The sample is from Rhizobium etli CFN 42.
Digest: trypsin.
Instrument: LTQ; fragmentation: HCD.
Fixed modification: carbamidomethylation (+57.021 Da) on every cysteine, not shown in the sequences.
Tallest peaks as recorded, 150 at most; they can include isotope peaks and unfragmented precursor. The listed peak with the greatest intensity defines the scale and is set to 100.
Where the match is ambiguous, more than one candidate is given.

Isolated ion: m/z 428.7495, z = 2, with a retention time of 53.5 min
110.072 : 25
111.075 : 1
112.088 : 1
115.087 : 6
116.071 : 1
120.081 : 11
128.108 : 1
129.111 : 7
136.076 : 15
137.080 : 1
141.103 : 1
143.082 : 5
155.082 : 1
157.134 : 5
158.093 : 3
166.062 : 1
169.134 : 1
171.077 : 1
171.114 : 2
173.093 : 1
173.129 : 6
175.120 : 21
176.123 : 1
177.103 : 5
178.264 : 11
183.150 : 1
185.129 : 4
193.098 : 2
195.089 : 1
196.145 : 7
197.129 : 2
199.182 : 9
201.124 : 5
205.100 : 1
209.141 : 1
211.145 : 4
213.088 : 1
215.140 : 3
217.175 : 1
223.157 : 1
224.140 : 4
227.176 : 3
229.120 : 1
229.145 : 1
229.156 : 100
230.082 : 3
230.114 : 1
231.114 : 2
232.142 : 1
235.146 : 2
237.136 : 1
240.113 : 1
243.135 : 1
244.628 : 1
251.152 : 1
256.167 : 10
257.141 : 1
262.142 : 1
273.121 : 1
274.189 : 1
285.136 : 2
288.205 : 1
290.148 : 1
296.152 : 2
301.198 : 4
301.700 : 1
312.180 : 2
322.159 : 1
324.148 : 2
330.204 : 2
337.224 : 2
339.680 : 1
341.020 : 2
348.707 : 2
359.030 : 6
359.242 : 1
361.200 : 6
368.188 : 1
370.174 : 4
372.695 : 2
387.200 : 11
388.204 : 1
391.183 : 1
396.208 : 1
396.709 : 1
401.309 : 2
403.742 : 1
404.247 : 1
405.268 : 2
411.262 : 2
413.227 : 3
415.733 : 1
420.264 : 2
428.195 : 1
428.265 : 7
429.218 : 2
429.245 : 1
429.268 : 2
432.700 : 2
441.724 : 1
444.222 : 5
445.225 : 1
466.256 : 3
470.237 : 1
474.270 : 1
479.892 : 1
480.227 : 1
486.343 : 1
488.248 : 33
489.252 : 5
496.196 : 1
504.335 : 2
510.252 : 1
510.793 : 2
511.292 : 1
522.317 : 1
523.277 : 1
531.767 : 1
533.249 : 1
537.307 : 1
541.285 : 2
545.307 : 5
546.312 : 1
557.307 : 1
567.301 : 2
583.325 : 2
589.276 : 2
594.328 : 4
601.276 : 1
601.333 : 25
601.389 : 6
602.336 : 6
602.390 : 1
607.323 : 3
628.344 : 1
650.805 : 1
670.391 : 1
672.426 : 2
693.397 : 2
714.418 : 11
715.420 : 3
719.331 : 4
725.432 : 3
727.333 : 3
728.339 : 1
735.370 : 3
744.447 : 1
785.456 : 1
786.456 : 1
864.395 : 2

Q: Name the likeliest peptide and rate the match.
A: AALITPDR (confidence 99%)

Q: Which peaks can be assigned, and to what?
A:
  175.120 y1
  290.148 y2
  387.200 y3
  488.248 y4
  244.628 y4++
  601.333 y5
  714.418 y6
  785.456 y7
  143.082 b2
  256.167 b3
  158.093 y1-NH3
  273.121 y2-NH3
  370.174 y3-NH3
  470.237 y4-H2O
  583.325 y5-H2O
  348.707 y6-H2O++
  115.087 a2
  112.088 imm R-NH3
  176.123 y1 iso1
  388.204 y3 iso1
  489.252 y4 iso1
  602.336 y5 iso1
  715.420 y6 iso1
  786.456 y7 iso1

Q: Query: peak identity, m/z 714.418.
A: The peak at m/z 714.418 belongs to y6, i.e. the last 6 residues (LITPDR), charge 1+.

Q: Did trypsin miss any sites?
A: There are none.

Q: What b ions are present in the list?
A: b2 and b3.